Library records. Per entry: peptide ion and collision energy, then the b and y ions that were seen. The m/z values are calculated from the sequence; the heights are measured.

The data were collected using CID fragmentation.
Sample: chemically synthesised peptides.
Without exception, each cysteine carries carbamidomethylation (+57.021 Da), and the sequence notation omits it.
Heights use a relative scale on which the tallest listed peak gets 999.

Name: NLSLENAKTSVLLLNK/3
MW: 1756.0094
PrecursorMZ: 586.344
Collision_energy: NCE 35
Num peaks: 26
228.134 60 b2
261.156 10 y2
374.240 20 y3
428.250 10 b4
435.738 10 b8 2+
444.282 10 y8 2+
486.261 10 b9 2+
487.324 30 y4
508.329 10 y9 2+
529.777 30 b10 2+
543.848 70 y10 2+
557.293 20 b5
579.312 20 b11 2+
600.408 40 y5
635.854 20 b12 2+
665.390 50 y12 2+
692.396 20 b13 2+
699.476 30 y6
721.932 160 y13 2+
742.373 10 b7
748.938 40 b14 2+
765.448 999 y14 2+
786.508 50 y7
805.959 20 b15 2+
821.991 10 y15 2+
887.556 10 y8

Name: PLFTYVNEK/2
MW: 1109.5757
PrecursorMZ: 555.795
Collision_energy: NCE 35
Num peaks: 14
211.144 210 b2
358.213 80 b3
390.198 60 y3
450.727 20 y7 2+
459.260 50 b4
489.267 100 y4
507.269 20 y8 2+
622.324 40 b5
652.330 130 y5
721.392 40 b6
753.378 300 y6
900.446 999 y7
964.477 10 b8
1013.530 90 y8

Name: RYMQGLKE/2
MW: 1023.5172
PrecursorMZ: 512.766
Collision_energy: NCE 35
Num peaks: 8
276.155 140 y2
389.239 10 y3
446.261 40 y4
451.212 40 b3
579.271 90 b4
636.292 120 b5
749.376 999 b6
877.471 120 b7

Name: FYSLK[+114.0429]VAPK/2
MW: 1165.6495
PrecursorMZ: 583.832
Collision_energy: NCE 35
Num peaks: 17
244.166 280 y2
311.139 190 b2
315.203 190 y3
385.250 20 y6 2+
398.171 80 b3
414.271 180 y4
428.766 120 y7 2+
510.298 110 y8 2+
511.255 40 b4
656.409 250 y5
753.393 130 b5
769.493 160 y6
852.461 190 b6
856.525 999 y7
923.499 380 b7
1019.588 30 y8
1020.551 40 b8

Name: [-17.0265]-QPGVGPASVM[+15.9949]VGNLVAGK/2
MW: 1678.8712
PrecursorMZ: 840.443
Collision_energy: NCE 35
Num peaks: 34
275.171 160 y3
365.182 90 b4
374.240 130 y4
422.203 210 b5
452.750 40 y9 2+
487.324 60 y5
502.284 20 y10 2+
519.256 90 b6
545.800 120 y11 2+
581.318 30 y12 2+
590.293 460 b7
601.367 100 y6
629.845 220 y13 2+
658.388 999 y7
677.325 80 b8
707.890 50 y15 2+
736.401 500 y16 2+
757.457 190 y8
776.394 160 b9
784.927 30 y17 2+
904.492 639 y9
923.429 120 b10
1003.560 220 y10
1022.498 190 b11
1079.519 170 b12
1090.593 490 y11
1161.630 30 y12
1193.562 30 b13
1258.682 190 y13
1306.646 200 b14
1315.704 130 y14
1405.714 290 b15
1476.752 120 b16
1533.773 70 b17

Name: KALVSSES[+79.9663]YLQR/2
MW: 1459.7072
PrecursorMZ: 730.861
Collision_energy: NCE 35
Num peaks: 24
303.178 160 y2
313.223 190 b3
358.203 30 b7 2+
412.292 679 b4
416.262 360 y3
438.187 40 y6 2+
481.703 380 y7 2+
499.324 20 b5
523.234 30 b9 2+
525.219 310 y8 2+
574.753 40 y9 2+
579.325 360 y4
586.356 80 b6
631.295 90 y10 2+
666.813 999 y11 2+
715.398 30 b7
882.397 919 b8
1045.460 130 b9
1049.430 709 y8
1148.498 160 y9
1158.544 180 b10
1261.582 180 y10
1286.603 180 b11
1332.620 120 y11

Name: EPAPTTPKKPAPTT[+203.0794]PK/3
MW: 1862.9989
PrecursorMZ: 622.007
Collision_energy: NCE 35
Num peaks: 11
411.721 10 b8 2+
457.745 90 y7 2+
521.793 20 y8 2+
548.293 130 y3
634.366 30 y10 2+
746.393 50 y5
783.940 40 y13 2+
819.459 20 y14 2+
822.436 999 b8
859.454 20 b15 2+
914.483 50 y7

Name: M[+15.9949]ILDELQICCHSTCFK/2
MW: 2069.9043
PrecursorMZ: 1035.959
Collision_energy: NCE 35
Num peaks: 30
374.211 91 b3
454.212 227 y3
550.210 45 y8 2+
555.260 318 y4
618.280 91 b5
642.292 318 y5
727.323 91 y11 2+
731.364 45 b6
758.833 91 b12 2+
779.350 636 y6
791.844 227 y12 2+
809.357 136 b13 2+
849.358 500 y13 2+
859.423 454 b7
889.372 272 b14 2+
905.900 863 y14 2+
939.381 590 y7
962.907 999 b15 2+
972.507 954 b8
1099.412 863 y8
1132.538 182 b9
1212.496 726 y9
1292.568 136 b10
1340.554 726 y10
1429.627 182 b11
1453.638 545 y11
1516.659 45 b12
1582.681 227 y12
1617.707 91 b13
1697.708 136 y13

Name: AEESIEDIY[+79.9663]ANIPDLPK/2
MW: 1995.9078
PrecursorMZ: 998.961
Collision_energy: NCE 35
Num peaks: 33
330.130 10 b3
357.250 70 y3
417.162 20 b4
472.277 20 y4
530.246 40 b5
555.765 10 y9 2+
569.329 999 y5
612.307 20 y10 2+
659.288 50 b6
669.821 10 y11 2+
682.413 80 y6
734.342 10 y12 2+
774.315 80 b7
790.884 10 y13 2+
796.456 90 y7
834.400 90 y14 2+
867.493 210 y8
887.399 160 b8
898.921 80 y15 2+
963.443 50 y16 2+
1110.523 420 y9
1130.429 80 b9
1201.466 70 b10
1223.607 90 y10
1315.509 80 b11
1338.634 200 y11
1428.593 699 b12
1467.677 150 y12
1525.646 10 b13
1580.761 20 y13
1640.673 10 b14
1667.793 10 y14
1753.757 100 b15

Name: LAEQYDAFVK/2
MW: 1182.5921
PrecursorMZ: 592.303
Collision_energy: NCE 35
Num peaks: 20
185.128 180 b2
246.181 130 y2
314.171 170 b3
371.692 20 y6 2+
393.250 280 y3
435.721 30 y7 2+
442.230 210 b4
464.287 270 y4
500.243 380 y8 2+
535.761 140 y9 2+
579.314 490 y5
605.293 90 b5
720.320 110 b6
742.377 999 y6
791.357 70 b7
870.436 669 y7
938.425 120 b8
999.478 869 y8
1037.494 210 b9
1070.515 180 y9

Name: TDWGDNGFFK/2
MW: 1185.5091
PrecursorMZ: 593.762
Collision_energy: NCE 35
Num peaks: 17
217.082 150 b2
294.181 70 y2
403.161 130 b3
441.250 30 y3
460.183 60 b4
485.725 999 y8 2+
498.271 60 y4
543.238 40 y9 2+
575.210 310 b5
612.314 100 y5
689.253 10 b6
727.341 90 y6
746.274 10 b7
784.362 490 y7
893.342 40 b8
970.442 619 y8
1040.411 90 b9

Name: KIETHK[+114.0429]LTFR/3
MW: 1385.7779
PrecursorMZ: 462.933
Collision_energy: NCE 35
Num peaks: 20
175.119 40 y1
242.186 20 b2
305.171 40 b5 2+
322.187 60 y2
371.229 50 b3
389.732 250 y5 2+
423.235 240 y3
426.240 240 b6 2+
472.277 10 b4
482.782 90 b7 2+
508.785 480 y7 2+
533.306 50 b8 2+
536.319 410 y4
573.307 599 y8 2+
606.840 30 b9 2+
609.336 80 b5
629.849 999 y9 2+
778.457 130 y5
915.516 10 y6
1016.564 10 y7